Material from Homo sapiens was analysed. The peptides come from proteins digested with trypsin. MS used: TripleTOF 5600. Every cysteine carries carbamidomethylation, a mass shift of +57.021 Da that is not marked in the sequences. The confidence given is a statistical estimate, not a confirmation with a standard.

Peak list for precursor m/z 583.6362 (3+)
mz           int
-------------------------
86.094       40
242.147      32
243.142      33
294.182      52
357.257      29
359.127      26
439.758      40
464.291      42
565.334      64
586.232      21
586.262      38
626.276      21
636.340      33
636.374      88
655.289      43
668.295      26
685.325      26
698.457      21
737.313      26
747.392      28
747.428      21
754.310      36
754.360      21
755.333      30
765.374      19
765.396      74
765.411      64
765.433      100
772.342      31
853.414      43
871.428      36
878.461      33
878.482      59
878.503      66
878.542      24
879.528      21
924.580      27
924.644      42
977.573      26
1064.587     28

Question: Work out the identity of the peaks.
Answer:
294.182 → y2 +FK
464.291 → y4 +GI
565.334 → y5 +T
636.374 → y6 +A
765.411 → y7 +E
878.503 → y8 +L
439.758 → y8++
977.573 → y9 +V
1064.587 → y10 +S
685.325 → b6
772.342 → b7 +S
871.428 → b8 +V
747.392 → y7-H2O
668.295 → b6-NH3
755.333 → b7-NH3
853.414 → b8-H2O
86.094 → imm(L/I)

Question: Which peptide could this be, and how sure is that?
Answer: LNDNEVSVLEATGIFK (firm, 99%)